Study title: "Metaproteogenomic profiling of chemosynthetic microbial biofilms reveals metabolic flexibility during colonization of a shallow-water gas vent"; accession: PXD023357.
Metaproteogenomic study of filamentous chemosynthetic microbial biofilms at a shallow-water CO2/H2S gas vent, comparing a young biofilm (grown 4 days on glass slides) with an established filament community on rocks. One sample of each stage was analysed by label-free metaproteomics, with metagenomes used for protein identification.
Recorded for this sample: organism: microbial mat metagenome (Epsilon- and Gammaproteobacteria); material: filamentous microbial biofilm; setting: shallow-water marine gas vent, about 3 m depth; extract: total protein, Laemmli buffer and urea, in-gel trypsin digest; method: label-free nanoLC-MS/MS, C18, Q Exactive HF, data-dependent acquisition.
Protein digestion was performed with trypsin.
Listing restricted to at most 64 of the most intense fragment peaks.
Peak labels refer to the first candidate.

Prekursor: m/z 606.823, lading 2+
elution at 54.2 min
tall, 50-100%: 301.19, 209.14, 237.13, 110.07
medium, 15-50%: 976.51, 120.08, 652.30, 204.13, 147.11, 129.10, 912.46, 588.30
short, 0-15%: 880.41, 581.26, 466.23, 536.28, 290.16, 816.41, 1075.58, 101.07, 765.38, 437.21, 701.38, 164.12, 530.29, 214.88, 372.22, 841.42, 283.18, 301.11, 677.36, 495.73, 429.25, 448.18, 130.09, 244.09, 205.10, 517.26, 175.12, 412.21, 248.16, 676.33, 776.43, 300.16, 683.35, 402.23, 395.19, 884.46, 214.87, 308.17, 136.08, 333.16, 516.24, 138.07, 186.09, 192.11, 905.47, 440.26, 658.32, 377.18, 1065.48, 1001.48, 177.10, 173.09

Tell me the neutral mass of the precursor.
1211.631 Da, where the mass equals 2 times (m/z − 1.00728).

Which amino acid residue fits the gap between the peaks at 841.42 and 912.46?
Spacing 71.04 -> alanine (A), residue mass 71.04.

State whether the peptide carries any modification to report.
None to report.

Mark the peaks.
{"147.11": "y1", "204.13": "y2", "301.19": "y3", "372.22": "y4", "429.25": "y5", "530.29": "y6", "677.36": "y7", "776.43": "y8", "905.47": "y9", "976.51": "y10", "1075.58": "y11", "237.13": "b2", "308.17": "b3", "437.21": "b4", "536.28": "b5", "683.35": "b6", "841.42": "b8", "912.46": "b9", "129.10": "y1-H2O", "130.09": "y1-NH3", "283.18": "y3-H2O", "290.16": "b3-H2O", "412.21": "b8-H2O(2+)", "209.14": "a2", "884.46": "a9", "300.16": "VAE internal", "377.18": "FTGA internal", "110.07": "imm. H", "120.08": "imm. F"}

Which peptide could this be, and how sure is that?
HVAEVFTGAPGK (almost certain, 99%)

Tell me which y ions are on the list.
y1, y2, y3, y4, y5, y6, y7, y8, y9, y10 and y11.

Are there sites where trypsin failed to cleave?
It has none.

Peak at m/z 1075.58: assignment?
At m/z 1075.58: y11, corresponding to the last 11 residues (VAEVFTGAPGK), charge 1+.